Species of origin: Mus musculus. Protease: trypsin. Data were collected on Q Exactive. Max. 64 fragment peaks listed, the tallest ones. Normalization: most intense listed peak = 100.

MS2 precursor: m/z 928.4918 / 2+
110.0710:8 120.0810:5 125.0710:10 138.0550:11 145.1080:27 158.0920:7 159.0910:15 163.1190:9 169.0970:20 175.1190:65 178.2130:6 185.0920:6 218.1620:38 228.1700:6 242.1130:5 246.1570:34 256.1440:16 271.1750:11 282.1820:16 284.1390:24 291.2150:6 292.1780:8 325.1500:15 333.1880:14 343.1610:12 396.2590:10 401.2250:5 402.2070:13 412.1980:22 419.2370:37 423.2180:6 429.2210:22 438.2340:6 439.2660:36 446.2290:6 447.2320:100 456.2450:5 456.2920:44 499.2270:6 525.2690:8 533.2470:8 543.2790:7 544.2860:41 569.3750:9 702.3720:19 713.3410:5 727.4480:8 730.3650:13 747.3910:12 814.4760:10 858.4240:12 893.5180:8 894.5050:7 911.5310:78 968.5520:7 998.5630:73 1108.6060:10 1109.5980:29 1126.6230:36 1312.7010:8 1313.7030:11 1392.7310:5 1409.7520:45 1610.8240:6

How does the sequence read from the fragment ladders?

Neutral precursor mass: 1854.969 Da, from m/z 928.4918 at charge 2+.

y series read C-terminus first; origin at water plus a proton (19.018):
y1 175.1190: +156.1012 = R
y ion 456.2920: +281.1730 = an unresolved gap
y ion 569.3750: +113.0830 = L/I
y ion 727.4480: +158.0730 = perhaps A + S, or G + T (order unknown)
y ion 814.4760: +87.0280 = S
y ion 911.5310: +97.0550 = P
y ion 998.5630: +87.0320 = S
y ion 1126.6230: +128.0600 = Q
y ion 1312.7010: +186.0780 = W
y ion 1409.7520: +97.0510 = P
y ion 1610.8240: +201.0720 = perhaps N + S (order unknown)
MH+ exceeds the last y ion by 245.15, corresponding to T with the terminal +144.10

Starting from a proton (1.007), the b series reads from the N-terminus:
b1 246.1570: +245.1497 = T with the terminal +144.10
b2 333.1880: +87.0310 = S
b3 447.2320: +114.0440 = N
b4 544.2860: +97.0540 = P
b5 730.3650: +186.0790 = W
b6 858.4240: +128.0590 = Q

Result: (itraq4)-TSNPWQSPS{158.0730}L{281.1730}R, incomplete where a mass is shown. Any L could be I.

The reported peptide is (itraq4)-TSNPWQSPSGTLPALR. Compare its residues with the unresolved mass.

158.0730 Da is GT, whose residues add up to 158.069.
281.1730 Da is PAL, whose residues add up to 281.174.
Calculated mass 1854.971 Da; observed 1854.969 Da.

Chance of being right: 99%
Peak assignments: 145.1080 (intact tag), 158.0920 (y1-NH3), 159.0910 (Imm-W), 169.0970 (internal PA), 175.1190 (y1), 185.0920 (internal SP), 218.1620 (a1), 242.1130 (internal PSG), 246.1570 (b1), 256.1440 (internal PW-CO), 271.1750 (y2-NH3), 282.1820 (internal LPA), 284.1390 (internal PW), 333.1880 (b2), 343.1610 (internal PSGT), 412.1980 (internal PWQ), 419.2370 (a3), 429.2210 (b3-H2O), 439.2660 (y4-NH3), 447.2320 (b3), 456.2450 (internal PSGTL), 456.2920 (y4), 499.2270 (internal PWQS), 544.2860 (b4), 569.3750 (y5), 702.3720 (a5), 713.3410 (b5-NH3), 727.4480 (y7), 730.3650 (b5), 814.4760 (y8), 858.4240 (b6), 893.5180 (y9-H2O), 894.5050 (y9-NH3), 911.5310 (y9), 998.5630 (y10), 1108.6060 (y11-H2O), 1109.5980 (y11-NH3), 1126.6230 (y11), 1312.7010 (y12), 1313.7030 (y12+i), 1392.7310 (y13-NH3), 1409.7520 (y13), 1610.8240 (y15)